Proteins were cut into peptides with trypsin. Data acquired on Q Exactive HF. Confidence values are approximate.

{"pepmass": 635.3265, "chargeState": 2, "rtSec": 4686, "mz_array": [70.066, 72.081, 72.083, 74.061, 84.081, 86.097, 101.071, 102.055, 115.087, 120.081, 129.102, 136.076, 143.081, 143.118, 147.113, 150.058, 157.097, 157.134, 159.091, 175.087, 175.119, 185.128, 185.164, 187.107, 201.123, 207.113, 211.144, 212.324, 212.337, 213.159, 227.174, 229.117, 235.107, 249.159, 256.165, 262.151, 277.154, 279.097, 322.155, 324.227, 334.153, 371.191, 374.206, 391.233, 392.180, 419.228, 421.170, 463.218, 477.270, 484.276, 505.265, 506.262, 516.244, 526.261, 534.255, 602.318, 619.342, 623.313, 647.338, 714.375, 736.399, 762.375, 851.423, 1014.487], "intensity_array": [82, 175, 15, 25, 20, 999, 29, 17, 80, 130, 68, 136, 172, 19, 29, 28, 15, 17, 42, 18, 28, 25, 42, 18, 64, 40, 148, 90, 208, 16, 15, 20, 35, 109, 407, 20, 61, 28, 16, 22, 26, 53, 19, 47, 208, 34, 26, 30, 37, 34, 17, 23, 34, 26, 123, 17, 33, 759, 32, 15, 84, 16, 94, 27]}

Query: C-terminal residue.
That is arginine (R).

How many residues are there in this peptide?
It contains 11 residues.

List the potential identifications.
{"AALYDIPYTSR": "99%"}

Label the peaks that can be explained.
Imm-P: 70.066
Imm-T: 74.061
Imm-L/I: 86.097
a2: 115.087
Imm-Y: 136.076
b2: 143.081
int. AL-CO: 157.134
y1: 175.119
int. AL: 185.128
int. DI-CO: 201.123
int. IP: 211.144
int. DI: 229.117
int. LY-CO: 249.159
b3: 256.165
y2: 262.151
int. LY: 277.154
int. YD: 279.097
int. IPY: 374.206
a4: 391.233
int. LYD: 392.180
b4: 419.228
int. ALYD: 463.218
int. LYDI: 505.265
a5: 506.262
b5-H2O: 516.244
y4: 526.261
b5: 534.255
a6: 619.342
y5: 623.313
b6: 647.338
y6: 736.399
y7: 851.423
y8: 1014.487